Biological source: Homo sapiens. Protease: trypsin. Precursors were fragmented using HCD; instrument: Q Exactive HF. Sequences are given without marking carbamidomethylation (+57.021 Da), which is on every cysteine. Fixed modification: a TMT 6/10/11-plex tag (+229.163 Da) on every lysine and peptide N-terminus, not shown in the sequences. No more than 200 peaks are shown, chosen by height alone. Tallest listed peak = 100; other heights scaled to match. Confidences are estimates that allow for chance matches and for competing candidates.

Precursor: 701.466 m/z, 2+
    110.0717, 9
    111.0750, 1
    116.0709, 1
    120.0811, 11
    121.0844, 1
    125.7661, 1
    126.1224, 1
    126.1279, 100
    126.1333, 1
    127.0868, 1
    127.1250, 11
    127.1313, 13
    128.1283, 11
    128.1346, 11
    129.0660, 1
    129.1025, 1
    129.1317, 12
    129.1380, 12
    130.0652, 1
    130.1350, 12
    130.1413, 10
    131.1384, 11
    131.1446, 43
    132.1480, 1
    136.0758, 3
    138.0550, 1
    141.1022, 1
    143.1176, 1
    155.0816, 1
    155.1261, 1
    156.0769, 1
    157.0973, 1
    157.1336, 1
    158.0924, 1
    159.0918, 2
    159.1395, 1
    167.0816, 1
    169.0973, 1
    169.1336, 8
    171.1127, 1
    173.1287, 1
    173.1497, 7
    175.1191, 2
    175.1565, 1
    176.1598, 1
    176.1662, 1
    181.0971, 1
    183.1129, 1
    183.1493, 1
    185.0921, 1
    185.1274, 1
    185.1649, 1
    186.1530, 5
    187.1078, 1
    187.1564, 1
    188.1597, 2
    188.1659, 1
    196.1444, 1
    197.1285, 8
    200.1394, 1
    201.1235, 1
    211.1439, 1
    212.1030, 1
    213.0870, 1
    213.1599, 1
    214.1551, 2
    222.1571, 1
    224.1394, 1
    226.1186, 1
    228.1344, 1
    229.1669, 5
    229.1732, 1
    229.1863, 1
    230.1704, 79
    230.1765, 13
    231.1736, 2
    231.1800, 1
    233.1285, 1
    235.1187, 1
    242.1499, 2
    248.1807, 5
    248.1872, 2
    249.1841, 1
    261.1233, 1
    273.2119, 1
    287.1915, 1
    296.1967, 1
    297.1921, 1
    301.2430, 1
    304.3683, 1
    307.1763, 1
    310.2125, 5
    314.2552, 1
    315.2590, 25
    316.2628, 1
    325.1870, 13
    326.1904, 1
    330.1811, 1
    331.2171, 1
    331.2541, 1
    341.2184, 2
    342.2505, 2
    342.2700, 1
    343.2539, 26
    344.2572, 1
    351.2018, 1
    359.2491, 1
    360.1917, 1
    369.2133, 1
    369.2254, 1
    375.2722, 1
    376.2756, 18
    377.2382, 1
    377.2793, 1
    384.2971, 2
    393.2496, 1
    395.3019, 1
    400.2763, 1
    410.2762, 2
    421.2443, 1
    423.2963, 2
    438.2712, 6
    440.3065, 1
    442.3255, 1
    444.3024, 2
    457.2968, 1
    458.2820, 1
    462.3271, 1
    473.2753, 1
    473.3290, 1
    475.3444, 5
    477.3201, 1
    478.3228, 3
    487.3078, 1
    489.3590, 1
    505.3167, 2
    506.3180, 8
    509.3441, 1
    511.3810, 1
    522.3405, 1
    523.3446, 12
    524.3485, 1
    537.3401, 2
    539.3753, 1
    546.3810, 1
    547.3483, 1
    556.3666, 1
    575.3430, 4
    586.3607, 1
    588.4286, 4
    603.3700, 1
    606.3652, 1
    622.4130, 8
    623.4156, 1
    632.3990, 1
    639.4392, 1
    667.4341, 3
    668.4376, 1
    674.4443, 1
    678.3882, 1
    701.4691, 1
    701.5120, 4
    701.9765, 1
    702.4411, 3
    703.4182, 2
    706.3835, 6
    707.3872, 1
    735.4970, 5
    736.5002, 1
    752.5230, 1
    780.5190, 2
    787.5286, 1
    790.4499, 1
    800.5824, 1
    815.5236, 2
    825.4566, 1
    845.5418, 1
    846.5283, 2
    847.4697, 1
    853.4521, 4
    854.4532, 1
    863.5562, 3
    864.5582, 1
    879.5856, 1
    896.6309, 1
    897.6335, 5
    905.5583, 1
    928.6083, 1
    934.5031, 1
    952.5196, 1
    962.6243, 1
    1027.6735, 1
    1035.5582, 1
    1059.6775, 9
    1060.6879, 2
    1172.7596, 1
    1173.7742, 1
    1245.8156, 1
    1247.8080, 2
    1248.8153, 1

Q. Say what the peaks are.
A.
120.0811,immonium F
121.0844,immonium F isotope
126.1224,tag reporter
126.1279,tag reporter
126.1333,tag reporter
127.1250,tag reporter
127.1313,tag reporter
128.1283,tag reporter
128.1346,tag reporter
129.1317,tag reporter
129.1380,tag reporter
130.1350,tag reporter
130.1413,tag reporter
131.1384,tag reporter
131.1446,tag reporter
132.1480,tag reporter isotope
230.1704,whole tag
231.1736,whole tag isotope
315.2590,a1+
316.2628,a1+ isotope
325.1870,internal PVQ
326.1904,internal PVQ isotope
341.2184,internal VQL
343.2539,b1+
344.2572,b1+ isotope
359.2491,y1-NH3+
376.2756,y1+
377.2793,y1+ isotope
438.2712,internal PVQL
440.3065,b2+
506.3180,y2-NH3+
511.3810,a3+
523.3446,y2+
524.3485,y2+ isotope
537.3401,internal PVQLV
539.3753,b3+
622.4130,y3+
623.4156,y3+ isotope
639.4392,a4+
667.4341,b4+
668.4376,b4+ isotope
701.4691,precursor++
701.9765,precursor++ isotope
735.4970,y4+
736.5002,y4+ isotope
752.5230,a5+
780.5190,b5+
846.5283,y5-NH3+
863.5562,y5+
864.5582,y5+ isotope
879.5856,b6+
962.6243,y6+
1059.6775,y7+
1060.6879,y7+ isotope

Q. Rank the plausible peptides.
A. IPVQLVFK
Reliability: 0.99
Alternatives: n/a

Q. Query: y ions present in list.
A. y1, y2, y3, y4, y5, y6 and y7.

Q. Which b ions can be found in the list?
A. b1, b2, b3, b4, b5 and b6.

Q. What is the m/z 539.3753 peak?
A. The peak at m/z 539.3753 is the ion b3+, which here means the first 3 residues (IPV), charge 1+.